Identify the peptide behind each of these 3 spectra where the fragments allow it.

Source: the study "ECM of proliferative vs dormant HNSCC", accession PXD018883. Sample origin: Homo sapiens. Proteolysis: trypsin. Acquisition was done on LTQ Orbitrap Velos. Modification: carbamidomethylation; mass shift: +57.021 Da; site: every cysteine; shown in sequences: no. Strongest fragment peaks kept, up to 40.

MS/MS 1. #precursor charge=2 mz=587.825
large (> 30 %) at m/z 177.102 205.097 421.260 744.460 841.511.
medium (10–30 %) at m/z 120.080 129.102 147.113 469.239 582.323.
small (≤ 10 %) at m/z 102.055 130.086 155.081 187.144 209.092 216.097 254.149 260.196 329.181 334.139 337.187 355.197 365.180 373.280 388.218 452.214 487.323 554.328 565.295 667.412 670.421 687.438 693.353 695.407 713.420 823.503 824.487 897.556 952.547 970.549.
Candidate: GFEPGVTNILK (prob. 0.99)
Protein match: Periostin (POSTN, Q15063); Stretches of unproven order: G1-F2, V6-T7
Fragment annotation: {"immonium E": 102.055, "immonium F": 120.080, "y1-18": 129.102, "y1-17": 130.086, "y1": 147.113, "internal PG": 155.081, "a2": 177.102, "b2": 205.097, "internal TN": 216.097, "internal PGV": 254.149, "y2": 260.196, "internal TNI": 329.181, "b3": 334.139, "internal PGVT": 355.197, "y3": 373.280, "y8^2+": 421.260, "internal PGVTN": 469.239, "y4": 487.323, "internal PGVTNI": 582.323, "y6": 687.438, "y7": 744.460, "y8-18": 823.503, "y8-17": 824.487, "y8": 841.511, "y9-18": 952.547, "y9": 970.549}

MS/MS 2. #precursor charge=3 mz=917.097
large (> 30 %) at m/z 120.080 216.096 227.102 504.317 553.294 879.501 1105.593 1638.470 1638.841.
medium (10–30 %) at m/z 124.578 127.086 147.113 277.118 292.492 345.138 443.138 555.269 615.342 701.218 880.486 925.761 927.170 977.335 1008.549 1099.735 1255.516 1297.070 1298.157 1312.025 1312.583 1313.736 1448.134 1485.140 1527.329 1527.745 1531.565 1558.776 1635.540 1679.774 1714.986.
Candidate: SQEPLPDDDEEFELPEFVEPFLK (prob. 0.90)
Protein match: Pre-mRNA-processing-splicing factor 8 (PRPF8, Q6P2Q9); Stretches of unproven order: S1-Q2, P4-L5, P6-E11, F12-L14, F17-E19, P20-L22
Fragment annotation: {"immonium F": 120.080, "y1": 147.113, "b2": 216.096, "internal EP": 227.102, "internal EF": 277.118, "b3": 345.138, "internal PDDD": 443.138, "y4": 504.317, "y9^2+": 553.294, "b5": 555.269, "y5-18": 615.342, "y7": 879.501, "y8": 1008.549, "y9": 1105.593, "b11": 1255.516}

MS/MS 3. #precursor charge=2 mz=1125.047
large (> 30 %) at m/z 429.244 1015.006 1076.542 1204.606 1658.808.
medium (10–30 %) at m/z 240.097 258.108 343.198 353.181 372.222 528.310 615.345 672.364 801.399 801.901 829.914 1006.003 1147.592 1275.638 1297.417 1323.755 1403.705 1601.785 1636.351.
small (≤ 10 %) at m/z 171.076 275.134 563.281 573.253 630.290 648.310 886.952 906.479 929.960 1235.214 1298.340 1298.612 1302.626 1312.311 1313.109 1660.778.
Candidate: not identified